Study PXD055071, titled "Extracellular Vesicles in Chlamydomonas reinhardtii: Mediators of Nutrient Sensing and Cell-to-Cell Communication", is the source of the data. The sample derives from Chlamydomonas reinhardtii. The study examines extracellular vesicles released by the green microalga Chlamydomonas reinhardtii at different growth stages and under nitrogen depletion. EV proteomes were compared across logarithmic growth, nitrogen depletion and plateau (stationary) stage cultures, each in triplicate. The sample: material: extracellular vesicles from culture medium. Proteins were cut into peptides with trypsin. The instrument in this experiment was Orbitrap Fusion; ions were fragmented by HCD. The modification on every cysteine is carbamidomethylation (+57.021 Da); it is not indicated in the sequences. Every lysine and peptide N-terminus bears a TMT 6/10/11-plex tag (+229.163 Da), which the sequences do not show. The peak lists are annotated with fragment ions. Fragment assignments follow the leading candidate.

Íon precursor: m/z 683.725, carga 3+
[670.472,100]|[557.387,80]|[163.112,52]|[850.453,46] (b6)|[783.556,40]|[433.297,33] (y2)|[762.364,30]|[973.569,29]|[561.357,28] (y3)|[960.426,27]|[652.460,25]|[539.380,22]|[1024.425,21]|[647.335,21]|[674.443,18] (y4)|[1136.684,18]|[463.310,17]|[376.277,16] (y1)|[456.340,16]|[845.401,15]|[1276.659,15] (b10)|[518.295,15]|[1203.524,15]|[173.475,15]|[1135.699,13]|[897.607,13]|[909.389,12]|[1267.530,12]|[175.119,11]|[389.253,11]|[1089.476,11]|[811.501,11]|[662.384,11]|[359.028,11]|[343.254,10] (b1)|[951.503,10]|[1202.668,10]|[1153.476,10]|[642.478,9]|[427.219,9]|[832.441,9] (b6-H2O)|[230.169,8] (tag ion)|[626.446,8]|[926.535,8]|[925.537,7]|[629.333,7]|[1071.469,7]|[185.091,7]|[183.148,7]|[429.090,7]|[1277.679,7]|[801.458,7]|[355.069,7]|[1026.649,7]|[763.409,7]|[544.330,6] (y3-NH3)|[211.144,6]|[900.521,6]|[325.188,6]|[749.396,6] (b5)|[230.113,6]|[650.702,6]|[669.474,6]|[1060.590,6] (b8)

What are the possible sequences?
LYGEGTPITDVLQGK (99%)
Probably mixed in: LLTILNEDM[+15.9949]DEETLR, charge 3, m/z 684.02; its peaks: y1 175.119, y3 389.253, b2 456.340, y4 518.295, b3 557.387, y5 647.335, b4 670.472, y6 762.364, b5 783.556, y8 1024.425, y9 1153.476